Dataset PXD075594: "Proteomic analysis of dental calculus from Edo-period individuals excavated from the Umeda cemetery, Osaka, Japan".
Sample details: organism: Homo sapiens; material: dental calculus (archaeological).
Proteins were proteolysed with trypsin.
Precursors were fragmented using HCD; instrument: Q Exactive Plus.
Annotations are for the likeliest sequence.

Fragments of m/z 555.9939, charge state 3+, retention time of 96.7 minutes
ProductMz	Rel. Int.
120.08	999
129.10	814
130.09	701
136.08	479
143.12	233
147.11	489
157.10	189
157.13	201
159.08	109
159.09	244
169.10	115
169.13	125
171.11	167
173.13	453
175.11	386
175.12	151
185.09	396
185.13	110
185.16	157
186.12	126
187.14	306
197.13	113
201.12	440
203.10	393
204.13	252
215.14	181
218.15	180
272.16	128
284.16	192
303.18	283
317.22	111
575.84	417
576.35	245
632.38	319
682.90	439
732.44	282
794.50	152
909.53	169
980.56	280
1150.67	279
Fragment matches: {"y1": 147.11, "y2": 204.13, "y3": 317.22, "y7": 794.50, "y8": 909.53, "y9": 980.56, "y11": 1150.67, "y11^2": 575.84, "y12^2": 632.38, "y13^2": 682.90, "y14^2": 732.44, "b2": 203.10, "y1-18": 129.10, "y1-17": 130.09, "y2-18": 186.12, "b2-18": 185.09, "b3-18": 284.16, "a2": 175.11, "int(IG-28)": 143.12, "int(LA-28)": 157.13, "int(IG)": 171.11, "int(TV-28)": 173.13, "int(LA)": 185.13, "int(TI-28)": 187.14, "int(TI-18)": 197.13, "int(TV)": 201.12, "int(TI)": 215.14, "int(TIG)": 272.16}
Candidates, best first: {"TTVTIGLADALRHIGK": "99%"}
Mass error: +1.5 ppm | Explained intensity: 72% | Precursor neutral mass: 1664.960 Da | Residues whose order the peaks leave open: G6-L7, A10-H13